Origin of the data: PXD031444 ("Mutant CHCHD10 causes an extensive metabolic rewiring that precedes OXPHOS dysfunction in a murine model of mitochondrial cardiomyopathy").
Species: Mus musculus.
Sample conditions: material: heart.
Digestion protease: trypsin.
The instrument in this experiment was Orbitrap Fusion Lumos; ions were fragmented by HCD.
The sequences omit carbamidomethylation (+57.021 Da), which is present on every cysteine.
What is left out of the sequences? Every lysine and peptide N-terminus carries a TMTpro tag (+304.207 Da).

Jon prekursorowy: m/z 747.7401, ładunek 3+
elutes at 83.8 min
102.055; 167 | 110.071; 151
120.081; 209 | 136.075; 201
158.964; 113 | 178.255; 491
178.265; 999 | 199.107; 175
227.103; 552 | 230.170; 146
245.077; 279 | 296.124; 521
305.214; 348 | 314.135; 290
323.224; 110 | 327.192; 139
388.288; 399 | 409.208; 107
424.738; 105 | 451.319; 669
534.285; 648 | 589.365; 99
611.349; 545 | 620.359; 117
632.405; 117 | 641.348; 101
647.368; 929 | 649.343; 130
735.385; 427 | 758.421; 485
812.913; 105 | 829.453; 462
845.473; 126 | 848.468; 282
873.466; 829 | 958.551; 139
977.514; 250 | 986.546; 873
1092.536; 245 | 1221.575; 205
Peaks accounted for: 451.319: y1 | 611.349: y2 | 758.421: y3 | 829.453: y4 | 534.285: b2 | 647.368: b3 | 873.466: b5 | 986.546: b6 | 845.473: y12-H2O^2 | 958.551: a6 | 199.107: internal PE-CO | 227.103: internal PE | 296.124: internal PES-H2O | 314.135: internal PES | 102.055: imm. E | 120.081: imm. F | 305.214: intact tag
Putative peptide: NDIPEIPESIAFCK
Conf.: 0.99
Chemical formula: C88[13C]14H163N19[15N]4O30S
Monoisotopic mass: 2240.2008 Da
Error: -1.0 ppm
Intensity explained: 60%
Backbone bonds with an ion: 8 of 13
Source protein: Leucine-rich repeat-containing protein 1 (Lrrc1, Q80VQ1)
Species: Mus musculus
Precursor neutral mass: 2240.198 Da